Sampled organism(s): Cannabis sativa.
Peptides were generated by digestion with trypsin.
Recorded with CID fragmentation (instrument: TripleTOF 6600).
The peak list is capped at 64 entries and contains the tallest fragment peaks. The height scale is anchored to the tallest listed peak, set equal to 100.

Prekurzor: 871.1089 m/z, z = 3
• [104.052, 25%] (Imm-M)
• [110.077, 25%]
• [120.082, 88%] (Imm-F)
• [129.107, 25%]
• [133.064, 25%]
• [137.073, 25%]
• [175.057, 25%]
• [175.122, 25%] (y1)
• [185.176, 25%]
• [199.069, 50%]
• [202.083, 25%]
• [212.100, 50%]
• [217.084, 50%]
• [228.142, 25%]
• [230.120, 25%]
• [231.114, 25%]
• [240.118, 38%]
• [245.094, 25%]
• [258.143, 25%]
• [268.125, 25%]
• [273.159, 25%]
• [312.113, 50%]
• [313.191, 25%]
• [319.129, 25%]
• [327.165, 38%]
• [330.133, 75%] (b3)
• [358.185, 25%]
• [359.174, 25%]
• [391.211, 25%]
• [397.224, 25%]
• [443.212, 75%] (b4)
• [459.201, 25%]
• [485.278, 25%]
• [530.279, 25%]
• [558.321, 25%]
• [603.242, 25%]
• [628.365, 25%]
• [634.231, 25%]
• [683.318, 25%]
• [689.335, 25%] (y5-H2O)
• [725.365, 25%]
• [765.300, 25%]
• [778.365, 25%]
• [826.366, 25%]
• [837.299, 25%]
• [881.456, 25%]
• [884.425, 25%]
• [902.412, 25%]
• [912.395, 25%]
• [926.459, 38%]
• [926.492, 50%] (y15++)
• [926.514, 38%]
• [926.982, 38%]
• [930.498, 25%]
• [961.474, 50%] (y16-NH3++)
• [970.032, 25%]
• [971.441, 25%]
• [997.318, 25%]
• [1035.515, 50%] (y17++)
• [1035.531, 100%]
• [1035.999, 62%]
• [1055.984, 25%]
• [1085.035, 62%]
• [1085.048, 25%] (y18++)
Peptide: [+42.0106]-ASELVMSPQLEQIHGEIRDNFR
ID confidence: possible, 60%
Neutral mass: 2610.305 Da